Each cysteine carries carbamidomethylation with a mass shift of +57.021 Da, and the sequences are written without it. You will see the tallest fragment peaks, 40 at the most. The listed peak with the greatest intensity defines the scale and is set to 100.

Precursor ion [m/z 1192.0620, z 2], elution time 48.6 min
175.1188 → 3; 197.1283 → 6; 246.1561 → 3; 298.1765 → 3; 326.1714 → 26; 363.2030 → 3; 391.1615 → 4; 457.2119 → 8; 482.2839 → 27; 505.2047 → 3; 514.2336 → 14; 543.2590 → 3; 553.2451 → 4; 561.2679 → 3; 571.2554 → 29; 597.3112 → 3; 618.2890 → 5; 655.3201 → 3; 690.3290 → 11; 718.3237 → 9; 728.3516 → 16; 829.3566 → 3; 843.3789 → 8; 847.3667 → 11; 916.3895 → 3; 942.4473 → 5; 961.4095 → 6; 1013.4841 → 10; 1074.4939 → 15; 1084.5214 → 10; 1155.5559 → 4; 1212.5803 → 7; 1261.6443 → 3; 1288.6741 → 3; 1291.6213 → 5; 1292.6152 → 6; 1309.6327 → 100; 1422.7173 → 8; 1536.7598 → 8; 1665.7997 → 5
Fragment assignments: 175.1188 is y1, 246.1561 is y2, 482.2839 is y4, 597.3112 is y5, 728.3516 is y6, 843.3789 is y7, 942.4473 is y8, 1013.4841 is y9, 1084.5214 is y10, 1155.5559 is y11, 1212.5803 is y12, 1309.6327 is y13, 655.3201 is y13^2+, 1422.7173 is y14, 1536.7598 is y15, 1665.7997 is y16, 197.1283 is b2, 326.1714 is b3, 457.2119 is b4, 514.2336 is b5, 571.2554 is b6, 718.3237 is b7, 847.3667 is b8, 961.4095 is b9, 1074.4939 is b10, 1291.6213 is y13-18, 1292.6152 is y13-17, 553.2451 is b6-18, 829.3566 is b8-18, 298.1765 is a3, 543.2590 is a6, 690.3290 is a7, 391.1615 is int FEN
Sequences that fit:
#1 (+26)-LGEMGGFENLPGAAAVDMDHVAR | strong
Calculated monoisotopic mass: 2382.1097 Da
Neutral mass: 2382.109 Da
Stretches of unproven order: L1-G2, H20-V21

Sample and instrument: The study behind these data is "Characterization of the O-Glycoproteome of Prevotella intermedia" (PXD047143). Sample: Prevotella intermedia ATCC 25611 = DSM 20706. Experimental condition: strain: ATCC 25611. Cleaved with trypsin. The spectra were recorded on Orbitrap Fusion Lumos.